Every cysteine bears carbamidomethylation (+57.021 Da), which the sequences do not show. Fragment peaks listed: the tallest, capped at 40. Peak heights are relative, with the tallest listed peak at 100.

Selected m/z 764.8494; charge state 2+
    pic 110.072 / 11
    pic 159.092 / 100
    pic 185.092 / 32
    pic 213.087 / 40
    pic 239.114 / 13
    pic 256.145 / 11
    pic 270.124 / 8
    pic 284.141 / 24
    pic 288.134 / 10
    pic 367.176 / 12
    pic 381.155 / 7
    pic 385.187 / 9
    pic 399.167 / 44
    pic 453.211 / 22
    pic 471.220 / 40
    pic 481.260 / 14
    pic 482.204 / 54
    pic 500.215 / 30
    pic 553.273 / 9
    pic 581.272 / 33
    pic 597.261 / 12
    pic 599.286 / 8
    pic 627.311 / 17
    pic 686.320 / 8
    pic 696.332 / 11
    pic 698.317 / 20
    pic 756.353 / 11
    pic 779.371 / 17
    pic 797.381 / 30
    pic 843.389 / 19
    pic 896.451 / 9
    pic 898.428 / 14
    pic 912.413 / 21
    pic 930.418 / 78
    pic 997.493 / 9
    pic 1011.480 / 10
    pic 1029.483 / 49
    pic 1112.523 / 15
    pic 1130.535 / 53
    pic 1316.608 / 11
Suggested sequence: DPWTVSSEGVHTVD, probability 0.99
Modified residues: none
Theoretical neutral mass: 1527.6842 Da
Explained intensity: 85%
Bonds covered: 8 of 13
Precursor neutral mass: 1527.684 Da
Stretches of unproven order: D1-P2, G9-V10, H11-D14
Peaks accounted for: {"Imm-H": 110.072, "Imm-W": 159.092, "a2": 185.092, "b2": 213.087, "internal-HT": 239.114, "internal-PW-CO": 256.145, "internal-WT-H2O": 270.124, "internal-PW": 284.141, "internal-WT": 288.134, "internal-PWT-H2O": 367.176, "b3-H2O": 381.155, "internal-PWT": 385.187, "b3": 399.167, "y4-H2O": 453.211, "y4": 471.220, "b4-H2O": 482.204, "b4": 500.215, "b5-H2O": 581.272, "b5": 599.286, "y6": 627.311, "b6": 686.320, "y7": 756.353, "y8": 843.389, "y9-H2O": 912.413, "y9": 930.418, "y10-H2O": 1011.480, "y10": 1029.483, "y11-H2O": 1112.523, "y11": 1130.535, "y12": 1316.608}

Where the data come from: Material from Homo sapiens was analysed. Fragmentation was carried out by HCD.